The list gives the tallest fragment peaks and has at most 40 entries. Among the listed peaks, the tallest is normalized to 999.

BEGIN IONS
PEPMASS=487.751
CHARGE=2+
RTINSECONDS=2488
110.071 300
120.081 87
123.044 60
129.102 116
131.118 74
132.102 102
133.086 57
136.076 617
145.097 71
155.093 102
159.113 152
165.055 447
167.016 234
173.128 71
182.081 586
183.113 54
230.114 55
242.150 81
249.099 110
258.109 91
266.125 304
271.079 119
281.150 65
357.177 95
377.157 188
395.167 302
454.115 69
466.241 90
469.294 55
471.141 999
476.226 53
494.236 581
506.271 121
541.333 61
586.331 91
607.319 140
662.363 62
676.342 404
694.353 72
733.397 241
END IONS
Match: HQEVISVY - 0.99
Molecular formula: C44H67N11O14; Monoisotopic mass: 973.4869 Da; Share of listed intensity explained: 53%; Bond coverage: 6 of 7; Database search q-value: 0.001; Protein match: Ankycorbin (RAI14, Q9P0K7); Measured neutral mass: 973.487 Da; Order not fixed by the main ion series: H1-Q2
Ion assignments: 136.08: Y immonium | 182.08: y1 | 494.24: b4 | 676.34: b6-H2O | 266.13: b2 | 395.17: b3 | 110.07: H immonium | 377.16: b3-H2O | 607.32: b5 | 249.10: b2-NH3 | 357.18: internal QEV | 258.11: internal QE | 466.24: a4 | 694.35: b6 | 281.15: y2 | 230.11: internal QE-CO | 476.23: b4-H2O

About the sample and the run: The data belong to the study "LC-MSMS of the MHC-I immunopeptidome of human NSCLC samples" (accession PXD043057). Source organism: Homo sapiens. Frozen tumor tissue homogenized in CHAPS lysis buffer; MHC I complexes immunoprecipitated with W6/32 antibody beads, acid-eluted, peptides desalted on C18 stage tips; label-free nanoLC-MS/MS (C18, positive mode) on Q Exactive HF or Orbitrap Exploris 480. Experimental condition: material: lung tumor tissue; clinical group: non-small cell lung carcinoma; extract: MHC class I immunoprecipitation (W6/32), eluted peptides. Enzyme: none (no digestion step).